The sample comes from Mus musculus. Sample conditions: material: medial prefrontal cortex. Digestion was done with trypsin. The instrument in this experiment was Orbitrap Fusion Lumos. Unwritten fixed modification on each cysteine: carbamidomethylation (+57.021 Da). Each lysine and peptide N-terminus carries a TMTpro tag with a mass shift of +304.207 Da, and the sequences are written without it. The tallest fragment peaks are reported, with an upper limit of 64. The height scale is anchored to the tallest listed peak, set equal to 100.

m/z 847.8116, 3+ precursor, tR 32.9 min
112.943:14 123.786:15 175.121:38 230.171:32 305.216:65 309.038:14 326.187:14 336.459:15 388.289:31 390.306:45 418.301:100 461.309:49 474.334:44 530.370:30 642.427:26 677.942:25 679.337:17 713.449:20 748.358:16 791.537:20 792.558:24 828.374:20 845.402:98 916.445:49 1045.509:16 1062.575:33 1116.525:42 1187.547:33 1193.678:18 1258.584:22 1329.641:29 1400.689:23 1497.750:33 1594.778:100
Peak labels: 175.12 -> y1; 748.36 -> y8; 845.40 -> y9; 916.45 -> y10; 1116.53 -> y12; 1187.55 -> y13; 1258.58 -> y14; 1329.64 -> y15; 1400.69 -> y16; 1497.75 -> y17; 1594.78 -> y18; 1062.58 -> y20(2+); 418.30 -> b1; 474.33 -> b3(2+); 642.43 -> b7(2+); 677.94 -> b8(2+); 713.45 -> b9(2+); 828.37 -> y9-NH3; 390.31 -> a1; 530.37 -> int PK; 305.22 -> whole tag
Plausible peptides:
* LPKPPAAAAAEAPGAGAGMER | 0.90
Mods: only the fixed ones; Formula: C99[13C]14H187N27[15N]4O32S; Matched intensity: 76%; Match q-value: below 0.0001; Taxon: Mus musculus